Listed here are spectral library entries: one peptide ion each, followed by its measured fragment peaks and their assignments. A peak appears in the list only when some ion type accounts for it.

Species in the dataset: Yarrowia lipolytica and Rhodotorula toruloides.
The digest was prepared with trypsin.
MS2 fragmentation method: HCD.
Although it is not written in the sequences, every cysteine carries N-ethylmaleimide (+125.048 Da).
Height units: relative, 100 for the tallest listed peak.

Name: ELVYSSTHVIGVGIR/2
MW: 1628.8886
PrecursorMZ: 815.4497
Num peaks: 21
136.075 12 imm Y
215.138 41 a2
243.133 68 b2
342.201 32 b3
345.226 16 y3
501.315 32 y5
563.324 34 y11^2
614.399 33 y6
635.851 17 y12-H2O^2
644.855 55 y12^2
694.389 49 y13^2
713.469 19 y7
806.445 100 parent-H2O^2
850.523 38 y8
951.575 17 y9
1016.511 16 b9
1038.601 45 y10
1125.637 85 y11
1129.591 20 b10
1288.705 81 y12
1387.768 28 y13
Confidence: 0.99

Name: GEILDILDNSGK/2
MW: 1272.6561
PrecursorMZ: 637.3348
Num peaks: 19
147.114 3 y1
159.077 15 a2
187.072 23 b2
272.167 23 a3
291.168 6 y3
300.157 40 b3
342.202 5 int ILD
385.247 6 a4
413.239 7 b4
510.263 5 b5-H2O
520.237 23 y5
528.272 12 b5
633.324 42 y6
641.352 8 b6
746.407 30 y7
861.444 100 y8
974.519 75 y9
983.516 5 b9
1087.609 15 y10
Confidence: 0.99